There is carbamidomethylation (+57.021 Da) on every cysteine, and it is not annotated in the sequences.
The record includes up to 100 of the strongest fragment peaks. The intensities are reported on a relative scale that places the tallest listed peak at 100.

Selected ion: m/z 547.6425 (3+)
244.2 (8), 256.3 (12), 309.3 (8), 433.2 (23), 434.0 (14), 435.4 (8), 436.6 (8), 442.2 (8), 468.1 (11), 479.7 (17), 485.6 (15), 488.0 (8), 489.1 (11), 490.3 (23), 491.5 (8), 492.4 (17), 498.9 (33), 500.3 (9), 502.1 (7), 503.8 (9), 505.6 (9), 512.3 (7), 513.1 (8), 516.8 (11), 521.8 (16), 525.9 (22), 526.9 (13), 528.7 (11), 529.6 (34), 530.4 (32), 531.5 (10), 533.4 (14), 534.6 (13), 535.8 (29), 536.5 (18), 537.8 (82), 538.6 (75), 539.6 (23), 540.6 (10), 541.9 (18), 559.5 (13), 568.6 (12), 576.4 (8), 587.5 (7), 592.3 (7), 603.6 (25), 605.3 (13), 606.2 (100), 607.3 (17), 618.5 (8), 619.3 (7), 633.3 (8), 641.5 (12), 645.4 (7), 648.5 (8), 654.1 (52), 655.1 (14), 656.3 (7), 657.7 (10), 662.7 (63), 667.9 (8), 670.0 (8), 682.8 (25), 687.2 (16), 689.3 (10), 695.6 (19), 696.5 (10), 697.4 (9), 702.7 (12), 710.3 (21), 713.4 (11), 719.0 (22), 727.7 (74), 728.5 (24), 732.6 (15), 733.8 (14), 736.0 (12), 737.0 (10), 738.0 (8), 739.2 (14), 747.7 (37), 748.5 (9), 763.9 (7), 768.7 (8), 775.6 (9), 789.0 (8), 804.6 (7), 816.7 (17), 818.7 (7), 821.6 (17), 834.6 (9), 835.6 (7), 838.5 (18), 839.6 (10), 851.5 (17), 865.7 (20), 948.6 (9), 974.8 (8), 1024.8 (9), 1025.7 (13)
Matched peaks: {"y5++": 309.3, "y8++": 488.0, "y13+++": 498.9, "b9++": 513.1, "y9++": 537.8, "parent-H2O+++": 541.9, "y10++": 606.2, "y11++": 662.7, "b12++": 670.0, "y12++": 719.0, "y13++": 747.7}
Sequence: FGIIHVELDNSLKR
Match probability: 99%
Other contenders: nothing close
Mods: none; Calculated mass: 1639.9046 Da; Explained intensity: 23%; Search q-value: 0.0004; Residues whose order the peaks leave open: E7-D9, N10-L12, K13-R14

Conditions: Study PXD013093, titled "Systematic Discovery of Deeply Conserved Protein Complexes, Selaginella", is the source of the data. The specimen is from Selaginella moellendorffii. Experimental condition: run type: fraction series; material: green tissue; extract: native protein extract, size exclusion chromatography; fraction: SEC fraction 30. For digestion, trypsin was used. Instrument for these spectra: Orbitrap Fusion Lumos. Fragments were measured at unit resolution, so match them within 0.5 m/z.